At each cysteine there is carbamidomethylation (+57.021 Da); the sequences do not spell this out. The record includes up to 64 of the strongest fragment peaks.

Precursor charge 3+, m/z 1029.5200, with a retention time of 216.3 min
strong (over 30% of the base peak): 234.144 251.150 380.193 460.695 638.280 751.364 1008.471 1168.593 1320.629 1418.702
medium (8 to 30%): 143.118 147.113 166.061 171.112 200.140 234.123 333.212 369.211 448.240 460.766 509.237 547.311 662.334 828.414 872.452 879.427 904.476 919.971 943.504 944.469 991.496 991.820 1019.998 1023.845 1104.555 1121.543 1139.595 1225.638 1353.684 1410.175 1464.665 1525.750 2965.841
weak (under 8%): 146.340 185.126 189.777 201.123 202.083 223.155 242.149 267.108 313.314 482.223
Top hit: LHEEEIQELQAQIQ(deam)EQHVQIDVDVSK (40%); alternatively LHEEEIQELQAQIQEQ(deam)HVQIDVDVSK (30%); alternatively LHEEEIQELQAQIQEQHVQ(deam)IDVDVSK (20%)
Annotated peaks (first sequence): 147.113 = y1+; 234.144 = y2+; 333.212 = y3+; 448.240 = y4+; 547.311 = y5+; 662.334 = y6+; 1139.595 = y10+; 1525.750 = y13+; 1104.555 = y19++; 1168.593 = y20++; 1418.702 = y24++; 991.820 = y25+++; 251.150 = b2+; 380.193 = b3+; 509.237 = b4+; 638.280 = b5+; 751.364 = b6+; 879.427 = b7+; 1008.471 = b8+; 1121.543 = b9+; 1320.629 = b11+; 1410.175 = y24-NH3++; 223.155 = a2+; 1023.845 = p-NH3+++; 242.149 = int(IQ); 267.108 = int(HE)

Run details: Sample origin: Homo sapiens. Experimental condition: strain: U2OS; material: whole cell lysate; method: SILAC (light vs heavy arginine), Q Exactive Top10 DDA. The sample was digested using trypsin. Fragmentation = HCD.